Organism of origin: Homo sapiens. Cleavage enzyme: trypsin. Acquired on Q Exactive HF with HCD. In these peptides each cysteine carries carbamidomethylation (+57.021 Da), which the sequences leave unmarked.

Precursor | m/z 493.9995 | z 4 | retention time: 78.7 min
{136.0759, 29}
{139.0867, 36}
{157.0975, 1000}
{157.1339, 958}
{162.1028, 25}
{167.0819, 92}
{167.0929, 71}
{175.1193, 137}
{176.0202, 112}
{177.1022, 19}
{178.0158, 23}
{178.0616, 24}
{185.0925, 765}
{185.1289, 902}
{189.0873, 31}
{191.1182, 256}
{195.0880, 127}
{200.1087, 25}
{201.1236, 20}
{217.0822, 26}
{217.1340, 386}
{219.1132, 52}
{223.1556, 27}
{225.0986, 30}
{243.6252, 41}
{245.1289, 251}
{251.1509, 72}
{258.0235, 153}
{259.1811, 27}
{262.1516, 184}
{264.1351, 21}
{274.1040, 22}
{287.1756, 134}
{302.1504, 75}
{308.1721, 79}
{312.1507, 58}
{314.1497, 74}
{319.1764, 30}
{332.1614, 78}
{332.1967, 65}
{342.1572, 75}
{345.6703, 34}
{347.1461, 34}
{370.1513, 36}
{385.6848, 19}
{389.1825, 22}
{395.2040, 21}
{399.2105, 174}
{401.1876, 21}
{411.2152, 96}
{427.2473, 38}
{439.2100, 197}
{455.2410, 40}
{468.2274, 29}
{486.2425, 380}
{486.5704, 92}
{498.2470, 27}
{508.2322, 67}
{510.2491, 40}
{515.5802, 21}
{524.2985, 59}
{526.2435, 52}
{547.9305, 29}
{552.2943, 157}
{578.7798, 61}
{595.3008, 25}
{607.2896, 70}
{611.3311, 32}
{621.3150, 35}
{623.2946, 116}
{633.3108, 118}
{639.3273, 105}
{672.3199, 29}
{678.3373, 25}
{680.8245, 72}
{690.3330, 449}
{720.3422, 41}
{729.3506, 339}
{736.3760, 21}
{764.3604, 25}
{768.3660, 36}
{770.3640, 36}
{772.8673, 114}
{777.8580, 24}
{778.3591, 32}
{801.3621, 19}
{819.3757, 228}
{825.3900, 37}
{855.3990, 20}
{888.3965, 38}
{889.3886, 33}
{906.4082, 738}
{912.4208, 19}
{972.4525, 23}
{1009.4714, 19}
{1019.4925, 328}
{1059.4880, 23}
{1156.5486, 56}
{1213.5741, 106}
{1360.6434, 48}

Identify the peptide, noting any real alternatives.
LAFPSPFGHLSEGFSHSR
Est. probability: 0.99
Other candidates: none in contention

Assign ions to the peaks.
157.0975 [internal PS-CO], 157.1339 [a_2], 167.0819 [internal PS-H2O], 167.0929 [internal GH-CO], 175.1193 [y_1], 185.0925 [internal PS], 185.1289 [b_2], 189.0873 [internal SE-CO], 191.1182 [internal AF-CO], 195.0880 [internal GH], 200.1087 [y_3²⁺], 201.1236 [internal LS], 217.0822 [internal SE], 217.1340 [internal FP-CO], 219.1132 [internal AF], 223.1556 [internal HL-CO], 225.0986 [internal SH], 243.6252 [y_4²⁺], 245.1289 [internal FP], 251.1509 [internal HL], 262.1516 [y_2], 274.1040 [internal SEG], 302.1504 [internal PFG], 308.1721 [internal GHL], 314.1497 [internal FPS-H2O], 332.1614 [internal FPS], 332.1967 [b_3], 342.1572 [internal FGH], 345.6703 [y_6²⁺], 389.1825 [internal SPFG], 395.2040 [internal GHLS], 399.2105 [y_3], 401.1876 [y_7-H2O²⁺], 439.2100 [internal PFGH], 455.2410 [internal FGHL], 468.2274 [y_4-H2O], 486.2425 [y_4], 486.5704 [y_13³⁺], 510.2491 [y_9²⁺], 515.5802 [y_14³⁺], 547.9305 [y_15³⁺], 552.2943 [internal PFGHL], 578.7798 [y_10²⁺], 607.2896 [y_11²⁺], 623.2946 [internal PSPFGH], 633.3108 [y_5], 639.3273 [internal PFGHLS], 672.3199 [y_6-H2O], 680.8245 [y_12²⁺], 690.3330 [y_6], 720.3422 [y_13-H2O²⁺], 729.3506 [y_13²⁺], 764.3604 [y_14-NH3²⁺], 772.8673 [y_14²⁺], 801.3621 [y_7-H2O], 819.3757 [y_7], 888.3965 [y_8-H2O], 889.3886 [y_8-NH3], 906.4082 [y_8], 1019.4925 [y_9], 1156.5486 [y_10], 1213.5741 [y_11], 1360.6434 [y_12]

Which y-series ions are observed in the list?
y1, y2, y3, y4, y5, y6, y7, y8, y9, y10, y11, y12, y13, y14 and y15.